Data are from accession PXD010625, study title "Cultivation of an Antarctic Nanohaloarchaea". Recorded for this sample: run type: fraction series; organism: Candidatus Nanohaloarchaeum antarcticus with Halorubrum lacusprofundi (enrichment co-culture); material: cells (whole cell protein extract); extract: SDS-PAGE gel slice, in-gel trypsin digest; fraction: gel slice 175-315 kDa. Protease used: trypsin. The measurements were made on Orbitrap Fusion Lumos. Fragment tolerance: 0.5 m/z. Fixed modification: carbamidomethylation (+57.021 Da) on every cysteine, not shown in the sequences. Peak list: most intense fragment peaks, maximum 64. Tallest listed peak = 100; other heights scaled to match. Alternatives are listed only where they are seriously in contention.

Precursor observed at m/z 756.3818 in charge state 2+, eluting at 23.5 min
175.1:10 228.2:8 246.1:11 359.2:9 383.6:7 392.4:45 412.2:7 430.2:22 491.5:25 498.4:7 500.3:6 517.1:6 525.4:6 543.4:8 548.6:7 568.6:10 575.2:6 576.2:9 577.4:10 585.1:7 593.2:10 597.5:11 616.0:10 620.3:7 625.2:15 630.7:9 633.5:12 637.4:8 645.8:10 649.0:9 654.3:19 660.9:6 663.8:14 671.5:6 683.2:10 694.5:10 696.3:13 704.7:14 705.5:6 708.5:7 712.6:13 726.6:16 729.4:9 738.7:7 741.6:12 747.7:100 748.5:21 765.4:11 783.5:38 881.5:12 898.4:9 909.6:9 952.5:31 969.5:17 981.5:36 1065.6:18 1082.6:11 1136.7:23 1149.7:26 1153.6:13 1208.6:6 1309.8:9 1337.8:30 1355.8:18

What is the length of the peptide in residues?
The peptide has 14 residues.

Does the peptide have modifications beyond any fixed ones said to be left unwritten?
No, none.

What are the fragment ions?
* 654.3 = y5
* 783.5 = y6 +E
* 898.4 = y7 +D
* 969.5 = y8 +A
* 1082.6 = y9 +I
* 1153.6 = y10 +A
* 577.4 = y10²⁺
* 1337.8 = y12 +AL
* 246.1 = b3 +SSA
* 359.2 = b4 +L
* 430.2 = b5 +A
* 543.4 = b6 +I
* 729.4 = b8 +AD
* 498.4 = b10²⁺ +EH
* 1208.6 = b12 +GR
* 500.3 = y4-NH3
* 637.4 = y5-NH3
* 765.4 = y6-H2O
* 881.5 = y7-NH3
* 952.5 = y8-NH3
* 1065.6 = y9-NH3
* 1136.7 = y10-NH3
* 228.2 = b3-H2O
* 412.2 = b5-H2O
* 525.4 = b6-H2O
* 175.1 = b2 or y1
* 747.7 = p-H2O²⁺

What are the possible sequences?
SSALAIADEHGRER
ID confidence: high, 99%
Also possible: none